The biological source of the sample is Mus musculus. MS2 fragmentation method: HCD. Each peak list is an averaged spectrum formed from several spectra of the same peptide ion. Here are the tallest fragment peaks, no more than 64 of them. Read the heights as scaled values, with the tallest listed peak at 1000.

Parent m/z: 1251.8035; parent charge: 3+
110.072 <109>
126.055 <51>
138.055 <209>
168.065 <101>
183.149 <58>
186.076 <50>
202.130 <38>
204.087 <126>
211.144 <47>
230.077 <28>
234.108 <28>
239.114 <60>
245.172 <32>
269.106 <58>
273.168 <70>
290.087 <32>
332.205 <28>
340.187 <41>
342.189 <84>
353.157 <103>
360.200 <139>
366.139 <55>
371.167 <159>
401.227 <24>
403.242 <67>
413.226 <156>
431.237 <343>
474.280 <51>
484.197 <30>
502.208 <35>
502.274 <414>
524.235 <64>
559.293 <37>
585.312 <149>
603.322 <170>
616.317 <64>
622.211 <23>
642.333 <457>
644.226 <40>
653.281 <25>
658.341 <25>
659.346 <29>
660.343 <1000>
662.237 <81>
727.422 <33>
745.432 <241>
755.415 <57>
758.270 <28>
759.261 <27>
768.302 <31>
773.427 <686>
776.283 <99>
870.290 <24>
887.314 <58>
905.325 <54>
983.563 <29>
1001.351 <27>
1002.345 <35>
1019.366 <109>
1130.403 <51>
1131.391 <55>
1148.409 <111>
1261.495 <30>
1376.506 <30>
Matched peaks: y2 at 234.108; y3 at 371.167; y4 at 502.208; y5 at 662.237; y6 at 776.283; y7 at 905.325; y8 at 1019.366; y9 at 1148.409; y10 at 1261.495; b1 at 202.130; b2 at 273.168; b3 at 360.200; b4 at 431.237; b5 at 502.274; b6 at 603.322; b7 at 660.343; b8 at 773.427; b10 at 983.563; y3-H2O at 353.157; y4-H2O at 484.197; y5-H2O at 644.226; y6-H2O at 758.270; y6-NH3 at 759.261; y7-H2O at 887.314; y8-H2O at 1001.351; y8-NH3 at 1002.345; y9-H2O at 1130.403; y9-NH3 at 1131.391; b3-H2O at 342.189; b4-H2O at 413.226; b6-H2O at 585.312; b7-H2O at 642.333; b8-H2O at 755.415; a2 at 245.172; a3 at 332.205; a4 at 403.242; a5 at 474.280; a8 at 745.432; internal IP-CO at 183.149; internal IP at 211.144; internal ND at 230.077; internal HT at 239.114; internal MH at 269.106; internal PLE at 340.187; internal PLES[+79.9663]D at 622.211; imm(H) at 110.072
Peptide: [+144.1021]-GASAATGIPLES[+79.9663]DEDS[+79.9663]NDNDNDLENENC[+57.0215]MHTN (prob. 99%)
Formula: C137[13C]3H219N42[15N]O70P2S2; Monoisotopic mass: 3752.3887 Da; Bonds covered: 18 of 31; Species: Mus musculus